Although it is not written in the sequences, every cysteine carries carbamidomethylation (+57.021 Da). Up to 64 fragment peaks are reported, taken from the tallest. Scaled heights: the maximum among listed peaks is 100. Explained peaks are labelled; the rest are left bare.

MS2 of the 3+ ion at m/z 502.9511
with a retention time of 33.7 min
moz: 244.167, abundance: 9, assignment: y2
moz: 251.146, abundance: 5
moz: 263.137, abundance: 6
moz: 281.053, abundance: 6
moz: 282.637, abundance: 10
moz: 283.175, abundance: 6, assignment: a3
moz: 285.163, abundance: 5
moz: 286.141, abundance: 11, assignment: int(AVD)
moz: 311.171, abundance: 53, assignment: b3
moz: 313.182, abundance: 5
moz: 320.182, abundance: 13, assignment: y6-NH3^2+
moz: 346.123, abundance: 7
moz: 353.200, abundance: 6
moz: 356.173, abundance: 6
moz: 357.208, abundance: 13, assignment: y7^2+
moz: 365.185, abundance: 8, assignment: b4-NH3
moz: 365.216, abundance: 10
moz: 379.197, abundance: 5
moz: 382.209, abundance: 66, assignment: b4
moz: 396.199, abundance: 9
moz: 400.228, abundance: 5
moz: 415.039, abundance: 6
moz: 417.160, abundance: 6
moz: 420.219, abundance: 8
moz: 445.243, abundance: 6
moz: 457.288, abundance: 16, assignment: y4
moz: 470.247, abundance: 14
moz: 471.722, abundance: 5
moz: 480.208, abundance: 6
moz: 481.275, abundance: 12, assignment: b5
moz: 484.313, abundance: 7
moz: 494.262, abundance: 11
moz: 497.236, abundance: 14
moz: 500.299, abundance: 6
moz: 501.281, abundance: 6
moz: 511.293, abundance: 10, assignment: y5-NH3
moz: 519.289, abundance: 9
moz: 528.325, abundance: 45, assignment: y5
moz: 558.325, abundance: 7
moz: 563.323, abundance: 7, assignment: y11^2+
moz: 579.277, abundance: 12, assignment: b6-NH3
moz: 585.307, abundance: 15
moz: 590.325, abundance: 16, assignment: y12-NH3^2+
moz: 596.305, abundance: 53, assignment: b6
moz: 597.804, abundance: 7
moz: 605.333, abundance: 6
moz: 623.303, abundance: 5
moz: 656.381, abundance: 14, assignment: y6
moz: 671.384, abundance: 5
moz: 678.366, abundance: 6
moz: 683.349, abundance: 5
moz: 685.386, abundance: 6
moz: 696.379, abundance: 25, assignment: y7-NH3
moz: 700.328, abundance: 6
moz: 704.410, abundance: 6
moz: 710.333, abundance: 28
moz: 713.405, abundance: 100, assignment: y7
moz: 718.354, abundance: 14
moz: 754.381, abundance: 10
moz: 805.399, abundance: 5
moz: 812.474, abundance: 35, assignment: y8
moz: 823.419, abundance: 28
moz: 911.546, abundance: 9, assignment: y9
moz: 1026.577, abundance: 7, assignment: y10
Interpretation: [Delta:H(2)C(2)]-VGQAVDVVGQAGRPK [90%]
Modifications: an acetaldehyde adduct on the N-terminus
Neutral mass: 1505.831 Da
Residues the ladder does not order: V1-Q3, G12-R13, P14-K15

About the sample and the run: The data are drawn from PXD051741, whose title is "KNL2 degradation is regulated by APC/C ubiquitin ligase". This sample is of Arabidopsis thaliana origin. Experimental condition: extract: IgG bead affinity purification, in-gel tryptic digest. Proteins were cut into peptides with trypsin. What were the spectra measured on? maXis.